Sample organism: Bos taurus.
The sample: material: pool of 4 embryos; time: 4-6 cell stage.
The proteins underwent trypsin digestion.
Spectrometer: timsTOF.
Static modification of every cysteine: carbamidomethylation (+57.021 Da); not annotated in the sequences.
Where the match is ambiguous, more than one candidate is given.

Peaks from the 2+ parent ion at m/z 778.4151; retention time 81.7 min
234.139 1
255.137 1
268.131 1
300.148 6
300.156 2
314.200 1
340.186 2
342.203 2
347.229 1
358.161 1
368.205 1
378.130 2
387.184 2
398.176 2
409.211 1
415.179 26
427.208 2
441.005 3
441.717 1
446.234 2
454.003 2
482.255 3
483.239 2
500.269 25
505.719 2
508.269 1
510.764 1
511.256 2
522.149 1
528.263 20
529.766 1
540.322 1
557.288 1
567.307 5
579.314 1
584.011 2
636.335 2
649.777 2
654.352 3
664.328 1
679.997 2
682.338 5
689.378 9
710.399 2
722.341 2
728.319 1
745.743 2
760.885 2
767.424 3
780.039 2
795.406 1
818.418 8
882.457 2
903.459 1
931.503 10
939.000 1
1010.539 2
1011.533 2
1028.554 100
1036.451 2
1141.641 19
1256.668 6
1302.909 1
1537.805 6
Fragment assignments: 347.229 -> y3 +LSK | 689.378 -> y6 +NLD | 818.418 -> y7 +E | 931.503 -> y8 +L | 1028.554 -> y9 +P | 1141.641 -> y10 +L | 1256.668 -> y11 +D | 300.156 -> b3 +GEL | 415.179 -> b4 +D | 528.263 -> b5 +L | 1010.539 -> y9-H2O | 1011.533 -> y9-NH3 | 387.184 -> a4 | 500.269 -> a5 | 340.186 -> int. PLE | 358.161 -> int. ELD | 567.307 -> int. PLENL | 682.338 -> int. PLENLD
Suggested sequence: GELDLPLENLDLSK
Confidence: 0.99
Next best: none found
Mods: none; Formula: C68H114N16O25; Monoisotopic mass: 1554.8141 Da; Share of listed intensity explained: 73%; Backbone bonds with an ion: 7 of 13; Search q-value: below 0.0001; Measured neutral mass: 1554.816 Da